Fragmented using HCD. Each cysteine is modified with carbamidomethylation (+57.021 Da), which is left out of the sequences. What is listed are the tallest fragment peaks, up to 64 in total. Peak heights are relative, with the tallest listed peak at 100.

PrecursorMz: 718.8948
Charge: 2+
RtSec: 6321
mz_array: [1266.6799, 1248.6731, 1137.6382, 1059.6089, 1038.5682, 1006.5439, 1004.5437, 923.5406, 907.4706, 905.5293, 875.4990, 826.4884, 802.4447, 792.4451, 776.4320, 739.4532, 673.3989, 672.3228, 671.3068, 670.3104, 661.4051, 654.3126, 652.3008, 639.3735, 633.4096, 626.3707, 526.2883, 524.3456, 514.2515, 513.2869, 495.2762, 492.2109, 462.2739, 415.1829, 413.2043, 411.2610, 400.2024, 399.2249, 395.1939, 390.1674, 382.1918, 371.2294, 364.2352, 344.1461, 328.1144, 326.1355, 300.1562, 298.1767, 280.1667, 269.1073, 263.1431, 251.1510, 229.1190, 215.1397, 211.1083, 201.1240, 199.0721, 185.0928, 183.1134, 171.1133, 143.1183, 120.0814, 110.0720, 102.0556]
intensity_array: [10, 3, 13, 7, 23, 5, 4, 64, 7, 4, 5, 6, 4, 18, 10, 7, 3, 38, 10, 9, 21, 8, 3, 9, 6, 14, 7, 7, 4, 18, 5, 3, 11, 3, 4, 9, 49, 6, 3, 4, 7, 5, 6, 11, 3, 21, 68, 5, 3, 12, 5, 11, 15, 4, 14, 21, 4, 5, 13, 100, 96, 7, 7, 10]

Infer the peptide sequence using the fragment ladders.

Precursor: m/z 718.8948; charge: 2+; neutral mass: 1435.775 Da.

y series read C-terminus first; origin at water plus a proton (19.018):
y2 263.1431: +244.1253 = a mass that would fit F + P, or L/I + M
y3 400.2024: +137.0593 = H
y4 513.2869: +113.0845 = L/I
y5 626.3707: +113.0838 = L/I
y6 739.4532: +113.0825 = L/I
y7 826.4884: +87.0352 = S
y8 923.5406: +97.0522 = P
y9 1038.5682: +115.0276 = D
y10 1137.6382: +99.0700 = V
y11 1266.6799: +129.0417 = E
Beyond the last y ion, up to the whole peptide (MH+): 170.10 = a mass that would fit A + V, or G + L/I

Stepping through the b ions from the N-terminus, beginning from a proton (1.007):
b2 171.1133: +170.1060 = a mass that would fit A + V, or G + L/I
b3 300.1562: +129.0429 = E
b4 399.2249: +99.0687 = V
b5 514.2515: +115.0266 = D

Reading, N- to C-terminus: [gap 170.1060]EVDPSLLLH[gap 244.1253] (unresolved stretches are given as masses). Mass does not tell L from I, so L stands for either.

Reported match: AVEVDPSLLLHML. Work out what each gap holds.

Gap 170.1060 -> AV (170.106)
Gap 244.1253 -> ML (244.125)
Total: 1435.774 Da calculated, 1435.775 Da from the precursor.

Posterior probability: 99%
Peaks accounted for:
mz,ion
102.06,imm E
110.07,imm H
143.12,a2
171.11,b2
183.11,SL-H2O internal
185.09,PS internal
201.12,SL internal
211.11,VE-H2O internal
229.12,VE internal
251.15,LH internal
263.14,y2
269.11,HM internal
280.17,PSL-H2O internal
298.18,PSL internal
300.16,b3
326.14,EVD-H2O internal
344.15,EVD internal
364.24,LLH internal
371.23,a4
382.19,y3-H2O
399.22,b4
400.20,y3
411.26,PSLL internal
413.20,DPSL internal
462.27,y8(2+)
495.28,y4-H2O
513.29,y4
514.25,b5
524.35,PSLLL internal
626.37,y5
661.41,PSLLLH internal
739.45,y6
826.49,y7
905.53,y8-H2O
923.54,y8
1038.57,y9
1137.64,y10
1248.67,y11-H2O
1266.68,y11